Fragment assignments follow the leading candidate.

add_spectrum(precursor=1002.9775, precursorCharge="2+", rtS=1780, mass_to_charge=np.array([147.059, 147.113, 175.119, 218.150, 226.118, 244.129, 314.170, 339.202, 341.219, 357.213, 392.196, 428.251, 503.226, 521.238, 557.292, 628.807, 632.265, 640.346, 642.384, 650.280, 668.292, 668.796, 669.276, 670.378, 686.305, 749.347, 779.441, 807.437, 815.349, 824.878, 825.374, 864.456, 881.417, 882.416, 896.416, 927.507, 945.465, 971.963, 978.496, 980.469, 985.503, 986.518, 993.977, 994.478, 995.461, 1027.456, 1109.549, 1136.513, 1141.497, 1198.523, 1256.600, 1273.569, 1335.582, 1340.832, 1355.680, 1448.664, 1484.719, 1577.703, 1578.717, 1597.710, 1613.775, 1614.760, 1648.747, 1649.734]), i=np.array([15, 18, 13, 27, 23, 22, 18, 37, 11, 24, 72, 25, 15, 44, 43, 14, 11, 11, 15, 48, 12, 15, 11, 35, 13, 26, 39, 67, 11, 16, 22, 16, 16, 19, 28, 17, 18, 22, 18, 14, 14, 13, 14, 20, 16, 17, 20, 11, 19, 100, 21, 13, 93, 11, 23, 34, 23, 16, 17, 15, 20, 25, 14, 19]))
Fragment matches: 147.113 is y1; 218.150 is y2; 392.196 is y3; 521.238 is y4; 650.280 is y5; 749.347 is y6; 896.416 is y7; 1027.456 is y8; 1141.497 is y9; 1198.523 is y10; 1335.582 is y11; 668.292 is y11++; 1448.664 is y12; 1577.703 is y13; 1648.747 is y14; 824.878 is y14++; 881.417 is y15++; 945.465 is y16++; 244.129 is b2; 357.213 is b3; 428.251 is b4; 557.292 is b5; 670.378 is b6; 807.437 is b7; 864.456 is b8; 978.496 is b9; 1109.549 is b10; 1256.600 is b11; 628.807 is b11++; 1355.680 is b12; 1484.719 is b13; 1613.775 is b14; 503.226 is y4-H2O; 632.265 is y5-H2O; 226.118 is b2-H2O; 339.202 is b3-H2O; 642.384 is a6; 779.441 is a7; 993.977 is parent-H2O++; 314.170 is int. LAE; 668.796 is y11++ isotope; 825.374 is y14++ isotope; 994.478 is parent-H2O++ isotope; 1578.717 is y13 isotope
Peptide matches:
  DKLAELHGNMFVEEC[Propionamide]AK (prob. 0.90)
PTMs: propionamide on C15; Molecular formula: C86H137N23O28S2; Calculated monoisotopic mass: 2003.9445 Da; Error: -2.0 ppm; Share of listed intensity explained: 81%; Cleavages seen: 16 of 16; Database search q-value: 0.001; Organism: Homo sapiens; Precursor neutral mass: 2003.940 Da; Residues whose order the peaks leave open: none

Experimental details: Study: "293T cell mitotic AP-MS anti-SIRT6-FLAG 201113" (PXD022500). The sample was obtained from Homo sapiens. Experimental condition: strain: HEK293T; material: cells; treatment: paclitaxel (mitotic arrest); time: mitosis; medium: DMEM with 10% fetal bovine serum; extract: anti-FLAG immunoprecipitation, in-gel digest. Cleaved with trypsin. The instrument was Q Exactive HF, and the fragmentation method was HCD.